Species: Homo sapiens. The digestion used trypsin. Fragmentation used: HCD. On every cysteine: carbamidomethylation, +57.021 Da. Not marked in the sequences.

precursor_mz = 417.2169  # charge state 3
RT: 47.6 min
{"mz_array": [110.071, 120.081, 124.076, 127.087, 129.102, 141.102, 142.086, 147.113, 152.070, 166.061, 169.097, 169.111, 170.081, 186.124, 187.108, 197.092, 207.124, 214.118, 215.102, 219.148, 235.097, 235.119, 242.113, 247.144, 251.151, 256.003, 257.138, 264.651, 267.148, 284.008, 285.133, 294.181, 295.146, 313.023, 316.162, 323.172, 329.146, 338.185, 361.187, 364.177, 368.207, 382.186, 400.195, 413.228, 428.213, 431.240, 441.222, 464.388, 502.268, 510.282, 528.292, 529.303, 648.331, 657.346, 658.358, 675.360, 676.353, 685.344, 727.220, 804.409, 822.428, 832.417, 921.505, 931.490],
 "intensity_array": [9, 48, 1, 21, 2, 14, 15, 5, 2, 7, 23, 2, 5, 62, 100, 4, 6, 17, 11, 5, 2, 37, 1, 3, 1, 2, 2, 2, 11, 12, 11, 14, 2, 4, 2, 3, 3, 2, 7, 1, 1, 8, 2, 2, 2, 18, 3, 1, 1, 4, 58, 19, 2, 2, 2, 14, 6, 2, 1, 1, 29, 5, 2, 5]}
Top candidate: NVN(deam)VFFPHFK
Estimated confidence: moderate
Also possible: N(deam)VNVFFPHFK (very low)
Positional isomers that this scan does not fully resolve.
Protein match: Ubiquitin-conjugating enzyme E2 variant 3 (UEVLD, Q8IX04)
Fragment ions, taking the likeliest candidate: 187.108 -> VN(deam)-CO internal; 186.124 -> a2; 528.292 -> y4; 120.081 -> immonium F; 235.119 -> PH internal; 822.428 -> y6; 431.240 -> y3; 214.118 -> b2; 294.181 -> y2; 675.360 -> y5; 215.102 -> VN(deam) internal; 285.133 -> HF internal; 267.148 -> FF-CO internal; 110.071 -> immonium H; 382.186 -> FPH internal; 207.124 -> PH-CO internal; 219.148 -> VF-CO internal; 147.113 -> y1; 197.092 -> b2-NH3; 510.282 -> y4-H2O; 247.144 -> VF internal; 329.146 -> b3; 257.138 -> HF-CO internal; 129.102 -> y1-H2O; 295.146 -> FF internal; 413.228 -> y3-H2O; 338.185 -> y5²⁺; 921.505 -> y7; 264.651 -> y4²⁺; 428.213 -> b4